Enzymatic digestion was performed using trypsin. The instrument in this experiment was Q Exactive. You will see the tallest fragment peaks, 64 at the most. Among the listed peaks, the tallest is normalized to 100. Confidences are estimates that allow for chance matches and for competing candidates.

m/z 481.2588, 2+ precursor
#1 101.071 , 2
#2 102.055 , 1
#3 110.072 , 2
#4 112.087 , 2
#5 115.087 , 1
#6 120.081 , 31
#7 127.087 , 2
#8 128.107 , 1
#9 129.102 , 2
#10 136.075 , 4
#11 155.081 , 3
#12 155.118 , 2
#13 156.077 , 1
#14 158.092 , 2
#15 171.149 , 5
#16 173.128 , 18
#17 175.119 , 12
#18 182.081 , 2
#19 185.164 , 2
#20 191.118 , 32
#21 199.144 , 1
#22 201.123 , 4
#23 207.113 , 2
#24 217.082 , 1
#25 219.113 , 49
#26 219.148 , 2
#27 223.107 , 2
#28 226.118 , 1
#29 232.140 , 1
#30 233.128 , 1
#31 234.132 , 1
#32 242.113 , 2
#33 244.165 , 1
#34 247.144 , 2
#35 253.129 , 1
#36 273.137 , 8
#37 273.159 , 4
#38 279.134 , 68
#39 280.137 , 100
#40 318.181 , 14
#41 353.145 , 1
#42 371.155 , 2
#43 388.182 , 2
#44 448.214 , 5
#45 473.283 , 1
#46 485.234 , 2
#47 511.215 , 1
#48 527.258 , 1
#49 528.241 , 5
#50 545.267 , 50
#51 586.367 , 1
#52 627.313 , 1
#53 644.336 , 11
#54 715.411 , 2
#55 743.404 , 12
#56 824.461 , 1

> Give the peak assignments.
175.119: y1
448.214: y4
545.267: y5
273.137: y5++
644.336: y6
743.404: y7
219.113: b2
318.181: b3
158.092: y1-NH3
527.258: y5-H2O
528.241: y5-NH3
627.313: y6-NH3
191.118: a2
127.087: internal-PG-CO
155.081: internal-PG
171.149: internal-VV-CO
199.144: internal-VV
217.082: internal-SE
219.148: internal-FV-CO
242.113: internal-PGS
247.144: internal-FV
371.155: internal-PGSE
102.055: immonium E
112.087: immonium R-NH3
120.081: immonium F

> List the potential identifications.
AFVVPGSER 0.99

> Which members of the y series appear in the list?
y1, y4, y5, y6 and y7.

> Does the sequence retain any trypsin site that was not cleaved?
There are none.